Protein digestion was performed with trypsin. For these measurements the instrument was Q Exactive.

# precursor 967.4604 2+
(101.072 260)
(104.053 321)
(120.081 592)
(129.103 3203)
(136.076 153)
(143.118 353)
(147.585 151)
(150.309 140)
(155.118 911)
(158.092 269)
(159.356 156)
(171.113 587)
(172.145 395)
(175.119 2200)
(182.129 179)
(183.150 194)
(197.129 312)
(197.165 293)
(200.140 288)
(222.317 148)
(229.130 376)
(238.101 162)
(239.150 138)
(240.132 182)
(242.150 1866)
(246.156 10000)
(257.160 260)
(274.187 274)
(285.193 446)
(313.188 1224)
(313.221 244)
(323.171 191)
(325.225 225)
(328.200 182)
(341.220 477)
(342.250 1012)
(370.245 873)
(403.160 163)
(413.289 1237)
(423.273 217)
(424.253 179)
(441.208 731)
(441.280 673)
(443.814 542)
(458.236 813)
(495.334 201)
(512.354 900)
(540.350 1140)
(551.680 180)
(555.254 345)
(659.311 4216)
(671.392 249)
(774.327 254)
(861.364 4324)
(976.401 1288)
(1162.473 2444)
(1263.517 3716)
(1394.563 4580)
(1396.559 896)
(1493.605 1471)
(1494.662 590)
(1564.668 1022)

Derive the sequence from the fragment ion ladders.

Precursor m/z = 967.4604, charge = 2+, neutral mass = 1932.906 Da.

The y series is read from the C-terminus and starts from water plus a proton (19.018):
y1 175.119: +156.101 = R
y2 246.156: +71.037 = A
y4 458.236: +212.080 = a gap consistent with D + P
y6 659.311: +201.075 = a gap consistent with N + S
y7 774.327: +115.016 = D
y8 861.364: +87.037 = S
y9 976.401: +115.037 = D
y10 1162.473: +186.072 = W
y11 1263.517: +101.044 = T
y12 1394.563: +131.046 = M
y14 1564.668: +170.105 = a gap consistent with A + V, or G + L/I
Whole peptide (MH+) minus the last y ion: 369.25 = residues left unassigned

The b ladder begins at 1.007 (a proton) and is read from the N-terminus:
b2 200.140: +199.133 = a gap consistent with A + K
b3 257.160: +57.020 = G
b4 370.245: +113.085 = L/I
b5 441.280: +71.035 = A
b6 540.350: +99.070 = V
b7 671.392: +131.042 = M

Putting the steps together: (199.133 Da)GLAVMTWDSD(201.075 Da)(212.080 Da)AR. This is not a full sequence. Mass does not tell L from I, so L stands for either.

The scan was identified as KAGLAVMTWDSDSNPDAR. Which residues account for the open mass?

199.133: KA, 199.132 by calculation
201.075: SN, 201.075 by calculation
212.080: PD, 212.080 by calculation
Total: 1932.900 Da calculated, 1932.906 Da from the precursor.

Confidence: 99%
Fragment matches:
  246.156 y2
  1394.563 y12
  861.364 y8
  659.311 y6
  1263.517 y11
  1162.473 y10
  175.119 y1
  242.150 internal-AGL
  976.401 y9
  413.289 a5
  313.188 internal-AGLA
  540.350 b6
  1564.668 y14
  342.250 a4
  512.354 a6
  370.245 b4
  458.236 y4
  441.208 y4-NH3
  441.280 b5
  171.113 internal-GL
  341.220 internal-GLAV
  172.145 a2
  229.130 y2-NH3
  143.118 internal-GL-CO
  555.254 y5-NH3
  104.053 imm(M)
  200.140 b2
  158.092 y1-NH3
  257.160 b3
  774.327 y7
  671.392 b7
  423.273 b5-H2O
  240.132 b3-NH3
  424.253 b5-NH3
  182.129 b2-H2O
  403.160 internal-TWD
  239.150 b3-H2O